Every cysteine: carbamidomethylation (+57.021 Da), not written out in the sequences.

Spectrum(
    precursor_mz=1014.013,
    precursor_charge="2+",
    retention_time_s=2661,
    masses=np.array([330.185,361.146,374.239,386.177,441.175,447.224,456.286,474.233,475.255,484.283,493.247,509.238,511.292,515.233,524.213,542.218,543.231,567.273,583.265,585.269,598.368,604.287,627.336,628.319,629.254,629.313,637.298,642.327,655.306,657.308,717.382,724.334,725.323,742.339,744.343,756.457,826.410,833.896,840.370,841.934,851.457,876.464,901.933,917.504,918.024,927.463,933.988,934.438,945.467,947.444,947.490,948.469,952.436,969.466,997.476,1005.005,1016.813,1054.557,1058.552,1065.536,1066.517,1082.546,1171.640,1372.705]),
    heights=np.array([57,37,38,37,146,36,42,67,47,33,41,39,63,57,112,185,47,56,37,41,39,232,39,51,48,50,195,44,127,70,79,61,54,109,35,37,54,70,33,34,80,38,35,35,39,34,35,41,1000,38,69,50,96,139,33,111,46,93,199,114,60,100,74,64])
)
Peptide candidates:
* YYNTLSNLLPMIENVDK (99%)
PTMs: none
Chemical formula: C91H143N21O29S
Monoisotopic mass: 2026.0081 Da
Matched intensity: 64%
Backbone bonds with an ion: 10 of 16
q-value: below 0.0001
Order taken from the database: Y1-N3, P10-M11, N14-K17
Matched peaks: 475.255 -> y4; 604.287 -> y5; 717.382 -> y6; 945.467 -> y8; 1058.552 -> y9; 1171.640 -> y10; 1372.705 -> y12; 441.175 -> b3; 542.218 -> b4; 655.306 -> b5; 742.339 -> b6; 969.466 -> b8; 1082.546 -> b9; 927.463 -> y8-H2O; 841.934 -> y15-H2O++; 524.213 -> b4-H2O; 637.298 -> b5-H2O; 724.334 -> b6-H2O; 952.436 -> b8-NH3; 1065.536 -> b9-NH3; 1054.557 -> a9; 1005.005 -> precursor-H2O++; 585.269 -> internal-PMIEN

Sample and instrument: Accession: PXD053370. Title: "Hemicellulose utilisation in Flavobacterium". In terms of species, the sample is from Flavobacterium sp. F52. Conditions of this sample: strain: DSM2064 (UW101); material: whole cells; medium: minimal A medium with xyloglucan. Protease for the digest: trypsin. The instrument was Orbitrap Fusion.